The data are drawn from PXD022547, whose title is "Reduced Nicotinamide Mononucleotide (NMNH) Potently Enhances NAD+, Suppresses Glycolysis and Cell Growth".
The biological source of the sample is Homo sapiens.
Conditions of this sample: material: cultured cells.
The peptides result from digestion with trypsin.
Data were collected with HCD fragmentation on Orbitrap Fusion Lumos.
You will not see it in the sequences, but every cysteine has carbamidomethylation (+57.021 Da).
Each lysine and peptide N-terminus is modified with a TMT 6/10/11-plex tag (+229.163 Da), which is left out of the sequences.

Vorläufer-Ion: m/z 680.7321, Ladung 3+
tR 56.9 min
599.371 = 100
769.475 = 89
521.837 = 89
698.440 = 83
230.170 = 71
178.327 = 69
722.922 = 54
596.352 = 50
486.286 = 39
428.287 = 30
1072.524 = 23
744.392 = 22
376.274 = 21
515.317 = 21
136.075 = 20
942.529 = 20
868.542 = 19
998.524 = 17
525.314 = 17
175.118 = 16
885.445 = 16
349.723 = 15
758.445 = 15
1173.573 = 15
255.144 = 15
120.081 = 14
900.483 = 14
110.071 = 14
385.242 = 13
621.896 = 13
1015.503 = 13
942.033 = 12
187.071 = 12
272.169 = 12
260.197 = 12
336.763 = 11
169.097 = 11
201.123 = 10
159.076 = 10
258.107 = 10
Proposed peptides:
- KILNDLSSDAPGVPR, probability 99%
Molecular formula: C84[13C]8H156N22[15N]2O27
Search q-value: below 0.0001
Source protein: Cyclic AMP-responsive element-binding protein 1 (CREB1, P16220)
Position in protein: 122-136
Protein's organism: Homo sapiens
Observed mass: 2039.174 Da
Order not fixed by the main ion series: K1-D5, S8-D9, P11-V13
Fragment ions:
599.371 = 100 = unknown
769.475 = 89 = unknown
521.837 = 89 = b5 2+
698.440 = 83 = unknown
230.170 = 71 = whole tag
178.327 = 69 = unknown
722.922 = 54 = b9 2+
596.352 = 50 = y6
486.286 = 39 = unknown
428.287 = 30 = unknown
1072.524 = 23 = unknown
744.392 = 22 = unknown
376.274 = 21 = unknown
515.317 = 21 = unknown
136.075 = 20 = unknown
942.529 = 20 = unknown
868.542 = 19 = unknown
998.524 = 17 = y10
525.314 = 17 = y5
175.118 = 16 = y1
885.445 = 16 = y9
349.723 = 15 = unknown
758.445 = 15 = b10 2+
1173.573 = 15 = unknown
255.144 = 15 = y2-NH3
120.081 = 14 = unknown
900.483 = 14 = unknown
110.071 = 14 = unknown
385.242 = 13 = unknown
621.896 = 13 = b7 2+
1015.503 = 13 = unknown
942.033 = 12 = unknown
187.071 = 12 = unknown
272.169 = 12 = y2
260.197 = 12 = unknown
336.763 = 11 = unknown
169.097 = 11 = unknown
201.123 = 10 = unknown
159.076 = 10 = unknown
258.107 = 10 = unknown